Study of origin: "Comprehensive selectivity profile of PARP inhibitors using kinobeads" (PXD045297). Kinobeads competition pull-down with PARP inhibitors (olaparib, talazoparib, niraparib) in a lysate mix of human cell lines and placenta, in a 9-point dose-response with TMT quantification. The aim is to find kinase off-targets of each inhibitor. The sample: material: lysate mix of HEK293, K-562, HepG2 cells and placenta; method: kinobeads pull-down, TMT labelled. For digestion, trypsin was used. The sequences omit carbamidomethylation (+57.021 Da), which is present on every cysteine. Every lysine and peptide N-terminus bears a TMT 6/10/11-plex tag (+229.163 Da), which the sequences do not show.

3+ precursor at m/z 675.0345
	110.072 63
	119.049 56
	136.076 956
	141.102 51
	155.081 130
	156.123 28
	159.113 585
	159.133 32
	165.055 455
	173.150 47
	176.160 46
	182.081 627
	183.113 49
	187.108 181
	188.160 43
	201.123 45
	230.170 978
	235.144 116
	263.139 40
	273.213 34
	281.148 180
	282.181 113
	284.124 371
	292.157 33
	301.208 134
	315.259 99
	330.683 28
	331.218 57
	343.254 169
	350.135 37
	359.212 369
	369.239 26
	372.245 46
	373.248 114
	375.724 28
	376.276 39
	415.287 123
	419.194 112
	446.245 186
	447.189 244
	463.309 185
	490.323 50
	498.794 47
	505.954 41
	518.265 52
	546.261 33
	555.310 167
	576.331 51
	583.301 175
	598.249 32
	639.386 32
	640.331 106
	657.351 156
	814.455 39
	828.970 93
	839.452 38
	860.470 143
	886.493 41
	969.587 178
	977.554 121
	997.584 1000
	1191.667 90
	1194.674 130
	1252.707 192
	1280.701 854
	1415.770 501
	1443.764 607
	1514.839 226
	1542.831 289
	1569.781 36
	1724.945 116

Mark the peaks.
ion	m/z
y1 +Y	182.08
y2 +V	281.15
b1 +E	359.21
b2 +S	446.25
b3 +H	583.30
b3++	292.16
b4 +G	640.33
b5 +K	997.58
b7++ +PG	576.33
b8 +E	1280.70
b9 +Y	1443.76
b10 +V	1542.83
y2-H2O	263.14
b12-H2O	1724.95
a1	331.22
a3	555.31
a5	969.59
a8	1252.71
a9	1415.77
a10	1514.84
int. PG	155.08
int. SV-CO	159.11
int. LS-H2O	183.11
int. SV	187.11
int. LS	201.12
int. PGE	284.12
int. GEY	350.14
int. GK	415.29
int. PGEY	447.19
immonium H	110.07
immonium Y	136.08
tag ion	230.17

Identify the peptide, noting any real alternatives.
ESHGKPGEYVLSVY
Match confidence: very strong
Alternatives: none close

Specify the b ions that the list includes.
b1, b2, b3, b4, b5, b7, b8, b9 and b10.

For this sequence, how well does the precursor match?
Theory gives m/z 675.0349; the error is then -0.6 ppm.